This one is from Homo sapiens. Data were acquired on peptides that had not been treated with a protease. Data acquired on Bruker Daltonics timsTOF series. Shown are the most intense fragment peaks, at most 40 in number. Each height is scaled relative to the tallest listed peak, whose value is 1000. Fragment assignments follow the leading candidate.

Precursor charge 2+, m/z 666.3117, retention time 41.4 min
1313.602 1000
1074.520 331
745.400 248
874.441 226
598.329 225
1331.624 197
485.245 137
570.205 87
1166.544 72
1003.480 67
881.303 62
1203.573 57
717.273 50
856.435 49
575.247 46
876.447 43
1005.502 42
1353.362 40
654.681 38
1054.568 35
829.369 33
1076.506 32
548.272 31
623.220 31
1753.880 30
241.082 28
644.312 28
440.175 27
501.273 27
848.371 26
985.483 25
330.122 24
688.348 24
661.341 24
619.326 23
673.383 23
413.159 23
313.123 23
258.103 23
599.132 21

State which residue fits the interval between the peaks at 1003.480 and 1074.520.
For a gap of 71.040, the match is alanine (A), with residue mass 71.037.

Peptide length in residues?
The peptide is 10 residues long.

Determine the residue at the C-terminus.
Phenylalanine (F)

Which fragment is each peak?
y8 1074.520; y5 745.400; y6 874.441; y4 598.329; parent 1331.624; y3 485.245; b5-NH3 570.205; b9 1166.544; y7 1003.480; y9 1203.573; b6-NH3 717.273; y6-H2O 856.435; b7-H2O 829.369; b2-NH3 241.082; b4-H2O 440.175; y7-H2O 985.483; internal EAE 330.122; b2 258.103

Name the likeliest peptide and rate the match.
QEAEEFLYRF (high, 99%)

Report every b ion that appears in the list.
b2 and b9.

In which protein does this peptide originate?
Proteasome activator complex subunit 2 (PSME2, Q9UL46), residues 26 to 35.